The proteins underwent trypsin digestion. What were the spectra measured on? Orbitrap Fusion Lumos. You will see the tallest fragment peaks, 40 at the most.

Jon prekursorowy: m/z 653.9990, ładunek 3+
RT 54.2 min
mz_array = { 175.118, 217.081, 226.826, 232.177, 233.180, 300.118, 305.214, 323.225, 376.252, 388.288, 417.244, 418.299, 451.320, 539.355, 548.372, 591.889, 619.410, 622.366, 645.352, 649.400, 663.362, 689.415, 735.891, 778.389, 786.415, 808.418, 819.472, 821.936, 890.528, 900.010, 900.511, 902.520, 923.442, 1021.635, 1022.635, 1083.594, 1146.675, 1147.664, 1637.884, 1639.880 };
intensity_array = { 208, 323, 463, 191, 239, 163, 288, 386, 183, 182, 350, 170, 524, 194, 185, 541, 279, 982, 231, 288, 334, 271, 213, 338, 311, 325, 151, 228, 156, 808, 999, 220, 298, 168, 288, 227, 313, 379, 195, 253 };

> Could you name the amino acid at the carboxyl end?
R, that is, arginine.

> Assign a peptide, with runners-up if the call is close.
TDTATDK[TMTpro]DYLDIER (99%)

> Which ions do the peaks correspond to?
- 175.12: y1+
- 217.08: b2+
- 300.12: b3-H2O+
- 305.21: whole tag
- 417.24: y3+
- 645.35: y5+
- 663.36: internal DK[TMTpro]D
- 735.89: y9++
- 786.42: y10++
- 808.42: y6+
- 821.94: y11++
- 923.44: y7+

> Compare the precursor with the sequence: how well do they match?
The error is -0.3 ppm, given a calculated m/z of 653.9992.

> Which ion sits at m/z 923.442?
m/z 923.442 is identified as y7+, representing the last 7 residues (DYLDIER), charge 1+.